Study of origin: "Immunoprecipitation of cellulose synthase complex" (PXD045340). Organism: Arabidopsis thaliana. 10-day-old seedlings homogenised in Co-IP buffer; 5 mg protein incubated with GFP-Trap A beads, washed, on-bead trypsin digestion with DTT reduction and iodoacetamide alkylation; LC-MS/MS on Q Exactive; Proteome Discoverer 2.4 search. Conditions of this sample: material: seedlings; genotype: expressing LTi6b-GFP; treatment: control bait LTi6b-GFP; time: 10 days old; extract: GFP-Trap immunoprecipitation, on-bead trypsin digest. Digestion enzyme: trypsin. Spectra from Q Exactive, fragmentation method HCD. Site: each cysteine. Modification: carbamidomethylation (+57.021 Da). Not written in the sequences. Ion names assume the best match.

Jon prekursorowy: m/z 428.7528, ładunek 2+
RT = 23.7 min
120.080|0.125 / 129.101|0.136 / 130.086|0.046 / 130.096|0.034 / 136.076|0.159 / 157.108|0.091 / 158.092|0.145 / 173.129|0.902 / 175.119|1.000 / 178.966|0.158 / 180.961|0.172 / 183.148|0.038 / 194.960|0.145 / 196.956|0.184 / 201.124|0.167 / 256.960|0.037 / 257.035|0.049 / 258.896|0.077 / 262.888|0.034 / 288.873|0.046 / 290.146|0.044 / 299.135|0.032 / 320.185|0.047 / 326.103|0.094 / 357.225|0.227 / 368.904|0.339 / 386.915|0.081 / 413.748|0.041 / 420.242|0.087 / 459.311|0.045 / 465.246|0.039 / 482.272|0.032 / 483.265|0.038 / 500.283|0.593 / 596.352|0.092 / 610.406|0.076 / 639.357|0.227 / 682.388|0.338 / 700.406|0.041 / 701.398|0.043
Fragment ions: 175.119 is y1, 290.146 is y2, 500.283 is y4, 201.124 is b2, 357.225 is b3, 682.388 is b6, 157.108 is y1-H2O, 158.092 is y1-NH3, 482.272 is y4-H2O, 639.357 is y5-NH3, 320.185 is y5-NH3(2+), 173.129 is a2, 420.242 is parent-NH3(2+)
Suggested sequence: SIRPLDR - very likely
Chemical formula: C36H65N13O11; Calculated monoisotopic mass: 855.4926 Da; Precursor mass error: -1.9 ppm; Matched intensity: 62%; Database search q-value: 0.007; Residues whose order the peaks leave open: S1-I2, P4-L5